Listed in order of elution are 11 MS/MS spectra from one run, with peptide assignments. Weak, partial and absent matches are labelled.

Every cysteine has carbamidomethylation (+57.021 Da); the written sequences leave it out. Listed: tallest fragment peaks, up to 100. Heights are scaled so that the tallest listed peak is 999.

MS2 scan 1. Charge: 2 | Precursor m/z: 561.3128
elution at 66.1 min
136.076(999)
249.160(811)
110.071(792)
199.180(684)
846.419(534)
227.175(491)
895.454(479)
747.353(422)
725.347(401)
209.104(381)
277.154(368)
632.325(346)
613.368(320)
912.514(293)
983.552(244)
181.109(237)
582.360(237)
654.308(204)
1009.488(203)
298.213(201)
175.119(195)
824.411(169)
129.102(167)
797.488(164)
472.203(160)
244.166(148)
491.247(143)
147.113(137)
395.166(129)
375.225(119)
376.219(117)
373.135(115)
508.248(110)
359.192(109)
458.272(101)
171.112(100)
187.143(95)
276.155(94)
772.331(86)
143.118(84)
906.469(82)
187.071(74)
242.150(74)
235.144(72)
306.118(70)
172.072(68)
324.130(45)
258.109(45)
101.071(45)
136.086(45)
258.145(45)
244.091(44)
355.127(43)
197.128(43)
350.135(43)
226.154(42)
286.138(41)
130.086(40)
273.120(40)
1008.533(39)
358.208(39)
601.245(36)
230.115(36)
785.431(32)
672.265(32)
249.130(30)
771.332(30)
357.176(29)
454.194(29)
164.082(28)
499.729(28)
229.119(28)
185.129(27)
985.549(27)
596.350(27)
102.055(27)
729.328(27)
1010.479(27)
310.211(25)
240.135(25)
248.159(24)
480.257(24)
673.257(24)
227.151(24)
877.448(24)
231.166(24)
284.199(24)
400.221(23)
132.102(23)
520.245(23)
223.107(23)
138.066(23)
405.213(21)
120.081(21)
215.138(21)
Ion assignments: y1 +R = 175.119; y5 = 613.368; y7 +AI = 797.488; y8 +D = 912.514; y9 +A = 983.552; b2 +HA = 209.104; b3 +D = 324.130; b4 +A = 395.166; b5 +I = 508.248; y3-NH3 = 400.221; b3-H2O = 306.118; a2 = 181.109; a5 = 480.257; internal ADA = 258.109; internal IPV = 310.211; imm E = 102.055; imm H = 110.071
Assignment: HADAIPVLER selected as M+1
Match confidence: very high
Intensity explained: 24% | Order not shown by the fragments: P6-E9

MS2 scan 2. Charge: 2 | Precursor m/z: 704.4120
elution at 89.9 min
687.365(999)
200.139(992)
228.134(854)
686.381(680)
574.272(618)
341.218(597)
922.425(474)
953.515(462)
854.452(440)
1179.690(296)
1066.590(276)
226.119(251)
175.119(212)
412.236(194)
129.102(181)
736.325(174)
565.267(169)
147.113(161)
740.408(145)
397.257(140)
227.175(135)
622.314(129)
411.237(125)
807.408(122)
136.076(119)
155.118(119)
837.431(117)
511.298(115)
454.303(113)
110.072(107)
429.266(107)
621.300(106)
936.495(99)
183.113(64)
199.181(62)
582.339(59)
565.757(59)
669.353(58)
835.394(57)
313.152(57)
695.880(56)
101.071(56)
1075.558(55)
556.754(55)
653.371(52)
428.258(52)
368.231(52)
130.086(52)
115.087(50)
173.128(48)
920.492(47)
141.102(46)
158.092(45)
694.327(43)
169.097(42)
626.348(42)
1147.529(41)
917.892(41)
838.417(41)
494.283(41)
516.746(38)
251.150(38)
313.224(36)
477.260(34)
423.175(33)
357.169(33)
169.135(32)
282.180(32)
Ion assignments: y1 +K = 147.113; y3 +HL = 397.257; y4 +N = 511.298; y5 +A = 582.339; y6 +A = 653.371; y7 +S = 740.408; y8 +N = 854.452; y9 +V = 953.515; y9^2+ = 477.260; y10 +L = 1066.590; y11 +L = 1179.690; b2 +NI = 228.134; b3 +L = 341.218; b4 +L = 454.303; y1-H2O = 129.102; y1-NH3 = 130.086; y8-NH3 = 837.431; y9-NH3 = 936.495; a2 = 200.139; a3 = 313.224; internal IL-CO = 199.181; internal IL = 227.175; internal HL = 251.150; imm H = 110.072
Assignment: NILLVNSAANHLK selected as M+1
Match confidence: very high
Intensity explained: 48% | Order not shown by the fragments: N1-I2, H11-L12

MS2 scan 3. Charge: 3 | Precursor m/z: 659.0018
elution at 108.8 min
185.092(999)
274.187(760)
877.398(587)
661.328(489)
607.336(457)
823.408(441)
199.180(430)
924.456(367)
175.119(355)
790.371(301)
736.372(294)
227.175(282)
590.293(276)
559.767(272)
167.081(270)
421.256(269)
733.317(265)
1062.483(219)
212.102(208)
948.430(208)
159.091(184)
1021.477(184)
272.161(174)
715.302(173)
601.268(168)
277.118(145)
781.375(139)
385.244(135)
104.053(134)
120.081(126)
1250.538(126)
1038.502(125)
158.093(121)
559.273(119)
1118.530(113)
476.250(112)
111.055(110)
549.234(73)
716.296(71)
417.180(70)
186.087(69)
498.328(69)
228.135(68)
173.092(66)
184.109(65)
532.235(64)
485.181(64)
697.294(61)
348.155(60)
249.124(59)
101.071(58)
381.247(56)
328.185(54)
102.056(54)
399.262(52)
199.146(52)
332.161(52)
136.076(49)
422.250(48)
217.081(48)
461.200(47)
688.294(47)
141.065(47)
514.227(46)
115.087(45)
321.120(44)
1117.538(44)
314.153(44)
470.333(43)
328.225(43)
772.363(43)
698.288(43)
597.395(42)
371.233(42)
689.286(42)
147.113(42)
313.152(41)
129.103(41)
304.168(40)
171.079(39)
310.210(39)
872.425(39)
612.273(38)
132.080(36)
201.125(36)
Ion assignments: y1 +R = 175.119; y2 +V = 274.187; y6 = 661.328; y7 +E = 790.371; y8 +S = 877.398; y9 +A = 948.430; y10 +N = 1062.483; y12 +GM = 1250.538; b2 +IL = 227.175; b3 +T = 328.225; b4 +A = 399.262; b5 +V = 498.328; b6 +V = 597.395; y1-NH3 = 158.093; y7-H2O = 772.363; b3-H2O = 310.210; b4-H2O = 381.247; a2 = 199.180; a5 = 470.333; internal TAV = 272.161; internal LTAV = 385.244; imm Q = 101.071; imm E = 102.056; imm M = 104.053
Assignment: ILTAVVQGMNASEGNSD[Methyl]VR
Match confidence: very low
Could also be: ILTAVVQGMNASE[Methyl]GNSDVR, very low

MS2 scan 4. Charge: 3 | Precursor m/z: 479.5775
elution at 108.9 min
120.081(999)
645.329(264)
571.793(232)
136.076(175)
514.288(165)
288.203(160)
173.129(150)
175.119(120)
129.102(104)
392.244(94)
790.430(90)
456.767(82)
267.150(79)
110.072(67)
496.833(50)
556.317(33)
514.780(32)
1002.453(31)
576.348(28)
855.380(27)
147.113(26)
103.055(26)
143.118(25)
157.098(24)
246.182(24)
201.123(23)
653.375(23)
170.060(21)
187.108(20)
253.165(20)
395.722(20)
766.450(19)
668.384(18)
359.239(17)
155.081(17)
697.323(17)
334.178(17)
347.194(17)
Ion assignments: y1 +R = 175.119; y2 +L = 288.203; y6^2+ = 392.244; y7^2+ +E = 456.767; y9^2+ +DD = 571.793; y10^2+ +F = 645.329; y5-NH3 = 653.375; y6-NH3 = 766.450; a2 = 267.150; imm F = 120.081
Assignment: FFDDEIRPD[Methyl]LR
Match confidence: low
Could also be: FFDDEIR[Methyl]PDLR, very low

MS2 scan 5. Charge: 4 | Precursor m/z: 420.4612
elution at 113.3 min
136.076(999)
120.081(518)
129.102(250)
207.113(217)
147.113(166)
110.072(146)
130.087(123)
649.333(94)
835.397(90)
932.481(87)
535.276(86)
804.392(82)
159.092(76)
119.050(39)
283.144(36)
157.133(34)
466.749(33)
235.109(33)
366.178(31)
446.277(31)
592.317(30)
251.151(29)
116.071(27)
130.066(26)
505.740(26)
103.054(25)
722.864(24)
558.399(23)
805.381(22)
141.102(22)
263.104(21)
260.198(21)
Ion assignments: none made
Assignment: unassigned

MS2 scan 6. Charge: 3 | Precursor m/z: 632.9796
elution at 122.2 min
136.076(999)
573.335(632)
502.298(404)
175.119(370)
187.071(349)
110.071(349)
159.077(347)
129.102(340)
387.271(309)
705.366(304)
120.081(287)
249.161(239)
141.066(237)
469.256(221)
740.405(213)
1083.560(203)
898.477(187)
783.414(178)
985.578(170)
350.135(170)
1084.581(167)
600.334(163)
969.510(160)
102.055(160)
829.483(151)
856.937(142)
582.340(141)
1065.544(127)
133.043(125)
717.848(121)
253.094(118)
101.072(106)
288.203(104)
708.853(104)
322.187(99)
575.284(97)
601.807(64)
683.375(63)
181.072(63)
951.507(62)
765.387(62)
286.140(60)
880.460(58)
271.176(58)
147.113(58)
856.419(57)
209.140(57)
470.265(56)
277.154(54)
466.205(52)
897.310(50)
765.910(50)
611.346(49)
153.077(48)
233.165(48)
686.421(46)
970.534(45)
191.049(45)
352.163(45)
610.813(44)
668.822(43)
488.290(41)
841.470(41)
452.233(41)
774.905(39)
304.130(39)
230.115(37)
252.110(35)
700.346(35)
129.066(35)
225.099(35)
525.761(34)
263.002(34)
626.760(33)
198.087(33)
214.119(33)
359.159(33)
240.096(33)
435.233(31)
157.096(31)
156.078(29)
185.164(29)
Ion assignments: none made
Assignment: no peptide assigned

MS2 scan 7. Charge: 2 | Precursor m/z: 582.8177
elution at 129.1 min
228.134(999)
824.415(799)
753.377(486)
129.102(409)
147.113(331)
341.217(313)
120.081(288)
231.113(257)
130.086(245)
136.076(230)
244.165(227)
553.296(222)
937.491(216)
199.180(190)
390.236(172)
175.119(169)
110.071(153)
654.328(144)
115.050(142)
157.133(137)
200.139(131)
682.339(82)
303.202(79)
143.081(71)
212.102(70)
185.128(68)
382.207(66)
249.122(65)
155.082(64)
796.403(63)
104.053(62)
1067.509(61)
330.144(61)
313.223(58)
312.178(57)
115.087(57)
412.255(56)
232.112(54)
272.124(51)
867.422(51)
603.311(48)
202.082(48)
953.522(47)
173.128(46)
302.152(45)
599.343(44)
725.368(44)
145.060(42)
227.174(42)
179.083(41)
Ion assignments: y1 +K = 147.113; y3 +GV = 303.202; y4 +S = 390.236; y5 +Y = 553.296; y6 +E = 682.339; y7 +A = 753.377; y8 +A = 824.415; y9 +I = 937.491; b1 +[Carbamyl]-A = 115.050; b2 +L = 228.134; b3 +I = 341.217; b4 +A = 412.255; y1-H2O = 129.102; y1-NH3 = 130.086; a2 = 200.139; a3 = 313.223; internal AA-CO = 115.087; internal AA = 143.081; internal SG = 145.060; internal IA-CO = 157.133; internal IA = 185.128; internal LI-CO = 199.180; internal LI = 227.174; internal AAE = 272.124; imm Y = 136.076
Assignment: [Carbamyl]-ALIAAEYSGVK
Match confidence: high
Intensity explained: 71% | Order not shown by the fragments: G9-V10

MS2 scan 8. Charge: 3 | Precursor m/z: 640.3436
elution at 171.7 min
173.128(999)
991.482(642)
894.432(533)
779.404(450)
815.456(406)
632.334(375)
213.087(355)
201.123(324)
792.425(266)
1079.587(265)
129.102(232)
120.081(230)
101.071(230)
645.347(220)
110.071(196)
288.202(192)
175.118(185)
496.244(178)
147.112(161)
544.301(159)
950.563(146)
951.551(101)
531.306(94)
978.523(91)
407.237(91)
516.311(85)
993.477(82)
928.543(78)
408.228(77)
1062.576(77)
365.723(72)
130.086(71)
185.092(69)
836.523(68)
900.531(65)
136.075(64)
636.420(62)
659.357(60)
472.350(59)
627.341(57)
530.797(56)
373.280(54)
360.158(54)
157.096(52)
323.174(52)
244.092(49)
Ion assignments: y1 +R = 175.118; y2 +L = 288.202; y5 +SQE = 632.334; y6 +F = 779.404; y7 +D = 894.432; y8 +P = 991.482; y8^2+ = 496.244; b1 +[Carbamyl]-I = 157.096; b3 +LH = 407.237; b4 +H = 544.301; b5 +T = 645.347; b5^2+ = 323.174; b7 +IG = 815.456; b7^2+ = 408.228; b8 +L = 928.543; b5-H2O = 627.341; a1 = 129.102; internal PD-CO = 185.092; internal PD = 213.087; internal PDF = 360.158; imm Q = 101.071; imm H = 110.071; imm F = 120.081
Assignment: [Carbamyl]-ILHHTIGLPDFSQELR
Match confidence: high
Intensity explained: 60% | Order not shown by the fragments: L2-H3, I6-G7, S12-E14

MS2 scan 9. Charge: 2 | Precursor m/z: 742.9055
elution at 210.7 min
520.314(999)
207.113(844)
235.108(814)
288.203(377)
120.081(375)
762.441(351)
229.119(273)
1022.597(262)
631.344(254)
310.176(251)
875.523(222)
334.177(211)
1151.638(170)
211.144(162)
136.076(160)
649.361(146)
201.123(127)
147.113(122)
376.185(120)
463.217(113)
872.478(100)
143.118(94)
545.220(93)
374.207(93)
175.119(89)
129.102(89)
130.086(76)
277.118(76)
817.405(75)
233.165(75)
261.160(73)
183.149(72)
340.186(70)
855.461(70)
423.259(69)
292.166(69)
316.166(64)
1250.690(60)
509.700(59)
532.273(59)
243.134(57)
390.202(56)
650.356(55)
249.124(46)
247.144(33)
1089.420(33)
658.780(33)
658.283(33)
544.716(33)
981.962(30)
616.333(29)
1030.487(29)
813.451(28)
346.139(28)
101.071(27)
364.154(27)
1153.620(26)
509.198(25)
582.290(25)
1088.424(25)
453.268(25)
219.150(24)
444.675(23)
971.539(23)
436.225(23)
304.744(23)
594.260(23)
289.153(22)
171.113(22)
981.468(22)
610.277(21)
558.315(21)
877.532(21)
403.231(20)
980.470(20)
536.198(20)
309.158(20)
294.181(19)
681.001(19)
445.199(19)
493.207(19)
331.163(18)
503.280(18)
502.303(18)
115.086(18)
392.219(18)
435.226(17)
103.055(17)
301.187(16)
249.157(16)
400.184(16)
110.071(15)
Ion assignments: none made
Assignment: no reliable match

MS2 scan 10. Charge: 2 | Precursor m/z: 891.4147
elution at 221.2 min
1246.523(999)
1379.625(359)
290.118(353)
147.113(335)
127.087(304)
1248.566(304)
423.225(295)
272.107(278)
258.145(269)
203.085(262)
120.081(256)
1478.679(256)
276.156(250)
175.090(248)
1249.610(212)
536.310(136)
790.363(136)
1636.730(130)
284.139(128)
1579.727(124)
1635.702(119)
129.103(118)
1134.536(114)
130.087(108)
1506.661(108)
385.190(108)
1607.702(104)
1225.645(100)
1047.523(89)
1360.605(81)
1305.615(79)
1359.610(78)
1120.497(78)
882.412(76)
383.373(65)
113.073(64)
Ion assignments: y1 +K = 147.113; y2 +E = 276.156; y3 +F = 423.225; y4 +I = 536.310; y8 = 1047.523; y9 +S = 1134.536; y10 +N = 1248.566; y11 +M = 1379.625; y13 +SI = 1579.727; y13^2+ = 790.363; b2 +AM = 203.085; b3 +S = 290.118; b11 = 1246.523; b12 +I = 1359.610; b13 +F = 1506.661; b14 +E = 1635.702; y1-H2O = 129.103; y1-NH3 = 130.087; y2-H2O = 258.145; b3-H2O = 272.107; b4-H2O = 385.190; a2 = 175.090; a13 = 1478.679; precursor-H2O^2+ = 882.412; imm F = 120.081; b12 M+1 = 1360.605
Assignment: AMSIMNSFINDIFEK plus a sodium ion in place of a proton (+21.982 Da), site not determined
Match confidence: high

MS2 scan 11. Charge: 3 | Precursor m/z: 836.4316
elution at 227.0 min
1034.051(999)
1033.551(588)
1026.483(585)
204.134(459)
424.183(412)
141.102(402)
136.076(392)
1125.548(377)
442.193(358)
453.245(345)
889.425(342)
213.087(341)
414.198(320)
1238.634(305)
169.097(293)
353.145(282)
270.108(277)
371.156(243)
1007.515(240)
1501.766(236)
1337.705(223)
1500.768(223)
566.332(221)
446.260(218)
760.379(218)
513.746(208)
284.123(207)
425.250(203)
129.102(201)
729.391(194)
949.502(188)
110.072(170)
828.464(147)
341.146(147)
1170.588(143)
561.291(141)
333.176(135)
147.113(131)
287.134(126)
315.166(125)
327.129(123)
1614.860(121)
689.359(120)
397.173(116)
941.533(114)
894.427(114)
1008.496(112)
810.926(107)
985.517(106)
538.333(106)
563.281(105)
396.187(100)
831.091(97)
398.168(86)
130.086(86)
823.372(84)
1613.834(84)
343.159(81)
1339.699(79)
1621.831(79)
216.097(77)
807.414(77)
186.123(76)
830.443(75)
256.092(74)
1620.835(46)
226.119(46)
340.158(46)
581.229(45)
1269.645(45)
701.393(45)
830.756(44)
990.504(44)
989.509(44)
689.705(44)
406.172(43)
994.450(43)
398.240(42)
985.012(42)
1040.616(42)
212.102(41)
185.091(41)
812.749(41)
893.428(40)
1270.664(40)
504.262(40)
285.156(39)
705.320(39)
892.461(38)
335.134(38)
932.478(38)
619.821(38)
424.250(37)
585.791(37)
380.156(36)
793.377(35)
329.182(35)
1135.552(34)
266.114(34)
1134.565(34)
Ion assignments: none made
Assignment: unassigned

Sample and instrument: Enzymatic digestion was performed using trypsin. Run on Q Exactive.